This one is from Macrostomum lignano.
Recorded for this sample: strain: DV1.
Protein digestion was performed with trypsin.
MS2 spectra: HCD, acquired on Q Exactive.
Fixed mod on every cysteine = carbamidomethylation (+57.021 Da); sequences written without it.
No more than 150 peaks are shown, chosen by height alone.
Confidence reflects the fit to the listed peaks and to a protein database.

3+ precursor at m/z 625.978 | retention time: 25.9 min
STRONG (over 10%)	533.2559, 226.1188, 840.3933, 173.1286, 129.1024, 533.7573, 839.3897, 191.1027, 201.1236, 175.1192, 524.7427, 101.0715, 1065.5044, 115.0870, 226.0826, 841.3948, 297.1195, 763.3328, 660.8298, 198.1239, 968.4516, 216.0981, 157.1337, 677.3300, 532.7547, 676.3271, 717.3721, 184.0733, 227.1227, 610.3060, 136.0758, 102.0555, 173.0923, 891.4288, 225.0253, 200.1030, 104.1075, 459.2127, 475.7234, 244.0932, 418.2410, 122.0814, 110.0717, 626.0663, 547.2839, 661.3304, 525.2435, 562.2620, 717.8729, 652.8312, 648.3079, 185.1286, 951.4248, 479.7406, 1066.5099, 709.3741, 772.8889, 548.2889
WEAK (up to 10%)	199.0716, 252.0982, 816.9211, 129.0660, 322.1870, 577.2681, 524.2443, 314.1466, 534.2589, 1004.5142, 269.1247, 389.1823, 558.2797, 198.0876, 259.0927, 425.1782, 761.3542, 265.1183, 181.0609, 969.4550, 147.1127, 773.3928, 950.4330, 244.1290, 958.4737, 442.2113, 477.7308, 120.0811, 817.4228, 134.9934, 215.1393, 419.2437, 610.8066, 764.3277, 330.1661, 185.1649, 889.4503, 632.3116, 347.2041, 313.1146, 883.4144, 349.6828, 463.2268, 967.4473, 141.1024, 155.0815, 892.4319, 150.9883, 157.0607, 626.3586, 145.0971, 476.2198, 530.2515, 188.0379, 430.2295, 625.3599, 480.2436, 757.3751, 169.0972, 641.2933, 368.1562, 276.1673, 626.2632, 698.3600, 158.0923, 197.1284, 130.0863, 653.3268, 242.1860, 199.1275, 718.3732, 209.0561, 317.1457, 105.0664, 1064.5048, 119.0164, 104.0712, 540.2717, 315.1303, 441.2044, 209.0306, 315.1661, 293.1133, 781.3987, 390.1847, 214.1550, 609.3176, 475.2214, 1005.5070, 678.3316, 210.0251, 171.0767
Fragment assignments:
ion	m/z
y1	175.12
y4	463.23
y5	577.27
y6	648.31
y7	763.33
y8	891.43
y9	1004.51
y11^2+	610.31
y12^2+	660.83
y13^2+	717.37
y14^2+	781.40
y15^2+	816.92
b2	244.09
b3	315.13
y1-NH3	158.09
y10-NH3^2+	558.28
y14-NH3^2+	772.89
b2-H2O	226.08
b3-H2O	297.12
b4-H2O	425.18
a1	102.06
a2	216.10
internal NAQ	314.15
internal KDA	315.17
internal TSQ	317.15
internal QLTS	430.23
Imm-Q	101.07
y11^2+ 13C	610.81
y12^2+ 13C	661.33
y13^2+ 13C	717.87
y13^2+ 13C2	718.37
y14-NH3^2+ 13C	773.39
y15^2+ 13C	817.42
y8 13C	892.43
Suggested sequence: ENAQLTSQLKDANSSNR
Estimated confidence: high, 99%
Modifications: none
Calculated monoisotopic mass: 1874.9082 Da
Cleavages seen: 12 of 16
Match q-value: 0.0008
Precursor neutral mass: 1874.912 Da
Order not shown by the fragments: E1-N2, S7-Q8, S14-N16
Likely co-fragmented peptide: LAPQYEEAATR/2 at m/z 624.82, with b2 185.13, y2 276.17, y3 347.20, y4 418.24, y5 547.28, y6 676.33, y7 839.39, y8 967.45, y9 1064.50